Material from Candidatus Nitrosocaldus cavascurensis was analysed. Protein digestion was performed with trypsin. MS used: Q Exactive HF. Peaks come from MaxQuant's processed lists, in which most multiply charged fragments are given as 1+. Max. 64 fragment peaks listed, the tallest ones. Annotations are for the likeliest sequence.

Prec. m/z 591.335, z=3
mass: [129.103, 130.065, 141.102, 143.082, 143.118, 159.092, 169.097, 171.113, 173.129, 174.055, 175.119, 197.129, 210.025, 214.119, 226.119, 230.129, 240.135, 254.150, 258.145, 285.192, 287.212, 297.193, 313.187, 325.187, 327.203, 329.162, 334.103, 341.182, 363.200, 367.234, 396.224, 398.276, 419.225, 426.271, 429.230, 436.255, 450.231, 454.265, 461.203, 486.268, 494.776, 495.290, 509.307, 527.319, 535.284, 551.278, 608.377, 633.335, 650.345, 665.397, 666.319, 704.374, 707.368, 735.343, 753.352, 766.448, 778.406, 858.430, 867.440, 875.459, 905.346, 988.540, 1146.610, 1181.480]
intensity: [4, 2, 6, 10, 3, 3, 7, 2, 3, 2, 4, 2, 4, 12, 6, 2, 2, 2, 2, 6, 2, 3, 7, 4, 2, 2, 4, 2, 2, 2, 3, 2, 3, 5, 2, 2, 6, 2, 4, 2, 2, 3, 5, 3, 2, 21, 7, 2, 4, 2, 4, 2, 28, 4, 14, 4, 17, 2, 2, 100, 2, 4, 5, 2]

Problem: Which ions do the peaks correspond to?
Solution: 175.119 (y1), 363.200 (y3), 450.231 (y4), 551.278 (y5), 650.345 (y6), 707.368 (y7), 778.406 (y8), 875.459 (y9), 988.540 (y10), 494.776 (y10++), 1146.610 (y12), 143.082 (b2), 214.119 (b3), 313.187 (b4), 426.271 (b5), 527.319 (b6), 858.430 (y9-NH3), 429.230 (y9-H2O++), 509.307 (b6-H2O), 608.377 (b7-H2O), 665.397 (b8-H2O), 766.448 (b9-H2O), 285.192 (a4), 398.276 (a5), 141.102 (internal-PA-CO), 143.118 (internal-AV-CO), 169.097 (internal-PA), 171.113 (internal-AV), 226.119 (internal-PAG), 240.135 (internal-TVG-H2O), 258.145 (internal-TVG), 325.187 (internal-PAGV)

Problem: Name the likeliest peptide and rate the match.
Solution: AAAVLTVGTLPAGVTSTSR
Estimated confidence: 99%

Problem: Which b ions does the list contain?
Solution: b2, b3, b4, b5 and b6.